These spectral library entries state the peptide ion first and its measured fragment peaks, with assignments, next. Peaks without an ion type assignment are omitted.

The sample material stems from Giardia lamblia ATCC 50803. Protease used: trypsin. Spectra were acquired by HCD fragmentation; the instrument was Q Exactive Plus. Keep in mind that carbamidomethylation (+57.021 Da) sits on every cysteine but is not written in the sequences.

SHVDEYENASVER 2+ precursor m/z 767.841
110.072 6 imm H
136.076 1 imm Y
175.119 11 y1
197.103 11 a2
207.087 3 b2-H2O
215.102 1 int. VD
225.098 100 b2
237.134 3 int. HV
304.160 2 y2
306.156 4 b3-H2O
324.166 35 b3
403.229 2 y3
439.194 10 b4
490.262 4 y4
540.237 2 y9-NH3++
561.301 3 y5
568.237 9 b5
675.340 8 y6
724.326 6 y12++
731.298 4 b6
758.839 5 precursor-H2O++
759.329 5 precursor-NH3++
804.385 9 y7
860.341 3 b7
967.448 14 y8
1045.416 1 b9
1078.474 2 y9-H2O
1096.487 13 y9
1194.492 2 y10-NH3
1211.517 43 y10
1293.566 2 y11-NH3
1310.585 45 y11
Confidence: confident

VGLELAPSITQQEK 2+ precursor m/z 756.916
129.102 18 a2
130.086 6 y1-NH3
147.113 11 y1
157.097 5 b2
258.146 5 y2-H2O
270.181 9 b3
300.154 11 int. GLE
381.215 6 b4-H2O
399.225 12 b4
413.242 9 int. GLEL
465.747 6 y8++
583.347 6 b6
633.322 10 y5
912.481 5 y8-H2O
930.489 100 y8
1001.525 30 y9
1114.612 12 y10
1243.656 5 y11
Confidence: confident

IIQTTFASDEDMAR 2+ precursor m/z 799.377
120.081 58 imm F
175.119 63 y1
199.180 96 a2
227.175 51 b2
355.234 28 b3
377.196 32 y3
621.260 23 y5
677.288 41 y12-H2O++
823.324 64 y7
894.360 100 y8
1041.428 84 y9
1142.475 61 y10
1243.526 91 y11
1371.592 32 y12
Confidence: confident

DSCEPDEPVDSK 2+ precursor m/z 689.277
102.055 5 imm E
129.102 16 y1-H2O
133.043 35 imm C(cam)
147.113 10 y1
175.071 9 a2
203.066 13 b2
234.145 21 y2
312.154 5 int. PVD
342.130 10 int. EPD
345.086 32 b3-H2O
349.171 12 y3
363.096 17 b3
443.711 9 y8++
492.138 6 b4
545.292 38 y5
653.277 12 int. PDEPVD
656.324 6 y6-H2O
674.336 11 y6
789.363 6 y7
886.415 100 y8
997.445 8 y9-H2O
1015.458 9 y9
Confidence: confident

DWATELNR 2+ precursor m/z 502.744
74.061 2 imm T
86.097 28 imm L/I
87.056 3 imm N
88.040 6 a1
102.055 3 imm E
112.087 1 imm R-NH3
159.092 6 imm W
173.092 2 int. AT
175.119 14 y1
213.087 3 int. TE-H2O
231.097 3 int. TE
272.135 4 y2-NH3
274.118 100 a2
284.102 25 b2-H2O
289.161 6 y2
302.113 50 b2
373.151 5 b3
385.218 3 y3-NH3
402.246 18 y3
513.277 1 y4-H2O
531.289 18 y4
614.323 1 y5-H2O
632.336 50 y5
685.363 14 y6-H2O
703.373 100 y6
Confidence: confident